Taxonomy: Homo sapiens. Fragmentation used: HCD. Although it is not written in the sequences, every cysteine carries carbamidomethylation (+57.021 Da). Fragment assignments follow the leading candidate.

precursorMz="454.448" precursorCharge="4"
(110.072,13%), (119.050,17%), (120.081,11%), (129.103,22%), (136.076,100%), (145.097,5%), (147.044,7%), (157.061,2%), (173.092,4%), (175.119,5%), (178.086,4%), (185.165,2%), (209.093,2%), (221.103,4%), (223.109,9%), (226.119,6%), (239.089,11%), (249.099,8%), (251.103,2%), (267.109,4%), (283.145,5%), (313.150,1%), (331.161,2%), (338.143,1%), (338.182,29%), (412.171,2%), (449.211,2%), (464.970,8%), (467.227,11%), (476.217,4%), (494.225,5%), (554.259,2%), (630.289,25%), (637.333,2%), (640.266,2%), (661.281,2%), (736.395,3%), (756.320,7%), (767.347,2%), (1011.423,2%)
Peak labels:
| m/z | ion |
|---|---|
| 175.119 | y1 +R |
| 338.182 | y2 +Y |
| 467.227 | y3 +E |
| 630.289 | y4 +Y |
| 767.347 | y5 +H |
| 1011.423 | y7 +DE |
| 661.281 | y9(2+) +YF |
| 251.103 | b2 +YS |
| 494.225 | b4 +DK |
| 449.211 | y3-H2O |
| 476.217 | b4-H2O |
| 640.266 | b5-NH3 |
| 223.109 | a2 |
| 249.099 | EH-H2O internal |
| 267.109 | EH internal |
| 313.150 | SDK-H2O internal |
| 331.161 | SDK internal |
| 554.259 | DKYF internal |
| 110.072 | H immonium |
| 120.081 | F immonium |
| 136.076 | Y immonium |
Peptide call: YSDKYFDEHYEYR
Confidence: 0.99
Competing matches: nothing close
Modified residues: none
Matched intensity: 68%
Protein: Cyclin-dependent kinases regulatory subunit 2 (CKS2, P33552)
Species: Homo sapiens
Observed mass: 1813.763 Da
Residues the ladder does not order: Y1-S2, D3-K4, Y5-F6, D7-E8